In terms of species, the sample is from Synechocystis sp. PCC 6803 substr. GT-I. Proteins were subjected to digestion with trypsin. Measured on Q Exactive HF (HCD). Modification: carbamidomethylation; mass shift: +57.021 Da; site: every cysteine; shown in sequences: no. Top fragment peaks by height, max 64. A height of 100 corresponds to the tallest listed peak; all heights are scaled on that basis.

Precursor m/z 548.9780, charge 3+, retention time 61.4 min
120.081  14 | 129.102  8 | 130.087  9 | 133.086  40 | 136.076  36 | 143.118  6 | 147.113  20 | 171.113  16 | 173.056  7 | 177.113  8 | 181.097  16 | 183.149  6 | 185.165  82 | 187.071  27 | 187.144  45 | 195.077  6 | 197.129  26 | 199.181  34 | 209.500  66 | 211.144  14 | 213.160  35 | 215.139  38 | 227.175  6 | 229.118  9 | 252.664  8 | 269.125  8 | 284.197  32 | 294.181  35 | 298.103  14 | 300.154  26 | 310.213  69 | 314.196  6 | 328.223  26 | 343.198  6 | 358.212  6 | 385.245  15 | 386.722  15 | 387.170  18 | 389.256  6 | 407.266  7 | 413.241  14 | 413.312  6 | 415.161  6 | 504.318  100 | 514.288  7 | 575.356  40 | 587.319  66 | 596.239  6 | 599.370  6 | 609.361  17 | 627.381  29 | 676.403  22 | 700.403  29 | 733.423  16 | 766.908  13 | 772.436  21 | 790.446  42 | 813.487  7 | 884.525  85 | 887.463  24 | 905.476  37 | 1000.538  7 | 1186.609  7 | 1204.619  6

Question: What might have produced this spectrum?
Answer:
* LTLIGELDGGTAPLFK	high, 99%

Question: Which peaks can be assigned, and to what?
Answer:
  120.081 imm. F
  129.102 y1-H2O
  130.087 y1-NH3
  143.118 int(IG-CO)
  147.113 y1
  171.113 int(IG)
  173.056 int(DG)
  183.149 int(PL-CO)
  187.071 int(GE)
  187.144 a2
  197.129 b2-H2O
  199.181 int(LI-CO)
  211.144 int(PL)
  215.139 b2
  227.175 int(LI)
  229.118 int(LD)
  252.664 y4^2+
  284.197 int(LIG)
  294.181 y2
  300.154 int(IGE)
  310.213 b3-H2O
  328.223 b3
  358.212 y7-H2O^2+
  385.245 int(TLIG)
  386.722 y8-H2O^2+
  389.256 y3-H2O
  407.266 y3
  413.241 int(LIGE)
  504.318 y4
  575.356 y5
  609.361 b6-H2O
  676.403 y6
  733.423 y7
  772.436 y8-H2O
  790.446 y8
  887.463 y9-H2O
  905.476 y9
  1000.538 y10-H2O
  1186.609 y12-H2O
  1204.619 y12

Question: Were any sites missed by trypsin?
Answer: No missed sites.